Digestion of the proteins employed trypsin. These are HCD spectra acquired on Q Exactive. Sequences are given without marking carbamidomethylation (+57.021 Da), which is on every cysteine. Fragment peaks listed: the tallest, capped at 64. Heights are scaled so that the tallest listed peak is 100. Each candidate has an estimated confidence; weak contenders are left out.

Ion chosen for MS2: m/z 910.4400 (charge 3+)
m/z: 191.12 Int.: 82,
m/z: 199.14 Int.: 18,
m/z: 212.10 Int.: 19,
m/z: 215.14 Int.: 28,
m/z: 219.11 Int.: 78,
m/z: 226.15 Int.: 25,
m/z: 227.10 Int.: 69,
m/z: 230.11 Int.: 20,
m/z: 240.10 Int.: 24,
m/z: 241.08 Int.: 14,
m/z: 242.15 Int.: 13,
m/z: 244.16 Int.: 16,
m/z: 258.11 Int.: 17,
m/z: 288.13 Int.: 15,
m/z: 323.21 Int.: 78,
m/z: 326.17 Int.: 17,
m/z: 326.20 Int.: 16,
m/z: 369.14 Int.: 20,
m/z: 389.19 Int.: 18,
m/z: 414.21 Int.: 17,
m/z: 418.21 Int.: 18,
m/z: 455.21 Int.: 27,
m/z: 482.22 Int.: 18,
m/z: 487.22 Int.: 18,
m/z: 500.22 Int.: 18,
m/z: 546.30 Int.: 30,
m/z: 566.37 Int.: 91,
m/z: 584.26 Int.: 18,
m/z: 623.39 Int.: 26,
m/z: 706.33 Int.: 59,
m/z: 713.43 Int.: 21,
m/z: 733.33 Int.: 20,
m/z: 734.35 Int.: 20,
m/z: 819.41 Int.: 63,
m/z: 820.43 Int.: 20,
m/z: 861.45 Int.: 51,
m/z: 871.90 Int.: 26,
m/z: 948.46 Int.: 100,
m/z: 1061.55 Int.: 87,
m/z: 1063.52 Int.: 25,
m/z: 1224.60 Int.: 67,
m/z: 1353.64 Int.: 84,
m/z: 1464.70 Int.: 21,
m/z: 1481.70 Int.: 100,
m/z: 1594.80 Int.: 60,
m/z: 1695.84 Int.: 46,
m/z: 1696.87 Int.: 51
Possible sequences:
#1 FASTQQEELTLQEYLELCKQDR 0.99
Modified residues: only the fixed ones
Theoretical neutral mass: 2728.3014 Da
Precursor error: -1.2 ppm
Intensity explained: 58%
Cleavages seen: 12 of 21
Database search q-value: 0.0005
Measured neutral mass: 2728.298 Da
Ion assignments:
191.12 → a2
212.10 → internal TQ-H2O
215.14 → internal LT
219.11 → b2
230.11 → internal TQ
240.10 → internal QE-H2O
242.15 → internal LQ
258.11 → internal QE
288.13 → b3-H2O
389.19 → b4-H2O
418.21 → y3
487.22 → internal TQQE
546.30 → y4
706.33 → y5
819.41 → y6
948.46 → y7
1061.55 → y8
1224.60 → y9
1353.64 → y10
1481.70 → y11
1594.80 → y12
1695.84 → y13